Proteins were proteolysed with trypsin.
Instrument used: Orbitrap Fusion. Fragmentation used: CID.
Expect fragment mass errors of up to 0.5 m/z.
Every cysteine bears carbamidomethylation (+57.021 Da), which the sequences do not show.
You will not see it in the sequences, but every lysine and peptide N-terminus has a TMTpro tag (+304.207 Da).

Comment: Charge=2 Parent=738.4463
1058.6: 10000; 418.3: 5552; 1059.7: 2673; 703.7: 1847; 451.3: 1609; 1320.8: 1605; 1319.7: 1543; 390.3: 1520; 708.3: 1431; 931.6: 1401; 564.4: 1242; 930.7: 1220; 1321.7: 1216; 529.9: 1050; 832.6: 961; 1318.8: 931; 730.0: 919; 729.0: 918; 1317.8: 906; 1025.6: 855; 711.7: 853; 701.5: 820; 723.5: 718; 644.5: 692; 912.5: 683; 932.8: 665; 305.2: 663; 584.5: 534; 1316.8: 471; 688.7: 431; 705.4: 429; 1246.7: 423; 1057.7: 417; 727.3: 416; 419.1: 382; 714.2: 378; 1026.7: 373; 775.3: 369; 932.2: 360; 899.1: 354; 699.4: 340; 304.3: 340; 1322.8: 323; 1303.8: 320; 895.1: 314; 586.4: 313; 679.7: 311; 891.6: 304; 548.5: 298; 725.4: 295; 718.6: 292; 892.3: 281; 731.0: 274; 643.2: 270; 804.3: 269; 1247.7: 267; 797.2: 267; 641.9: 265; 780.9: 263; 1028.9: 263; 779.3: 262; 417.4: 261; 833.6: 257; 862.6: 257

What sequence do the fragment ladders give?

Taking the precursor at m/z 738.4463 with its charge of 2+, we get a neutral mass of 1474.878 Da.

Take water plus a proton (19.018) as the start and read the y series from the C-terminus:
y1 451.3: +432.3 = K(+304.21)
y2 564.4: +113.1 = L/I
y3 701.5: +137.1 = H
y4 832.6: +131.1 = M
y6 1058.6: +226.0 = a gap that may be E + P, or L/I + L/I (this step gives no order)
Spacing between the final y ion and MH+: 417.3 = L/I with the terminal +304.21

b series from the N-terminal end, starting value H+ (1.007):
b1 418.3: +417.3 = L/I with the terminal +304.21
b3 644.5: +226.2 = a gap that may be E + P, or L/I + L/I (this step gives no order)
b5 912.5: +268.0 = a gap that may be H + M (this step gives no order)
b6 1025.6: +113.1 = L/I
From: last b ion; to: whole peptide (MH+ - H2O); difference: 432.3 = K(+304.21)

Combined: L<226.2>MHLK. These steps give only the mass of each gap. Read L as L or I.

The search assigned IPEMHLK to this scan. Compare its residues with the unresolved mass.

PE weighs 226.095, for the gap of 226.2.
Total: 1474.883 Da calculated, 1474.878 Da from the precursor.

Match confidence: probable, 90%
Peak assignments:
- a(1), 390.3
- b(1), 418.3
- b(1) M+1, 419.1
- y(1), 451.3
- y(6)^2, 529.9
- y(2), 564.4
- b(3), 644.5
- y(3), 701.5
- y(4), 832.6
- y(4) M+1, 833.6
- b(5), 912.5
- b(6), 1025.6
- b(6) M+1, 1026.7
- y(6), 1058.6
- y(6) M+1, 1059.7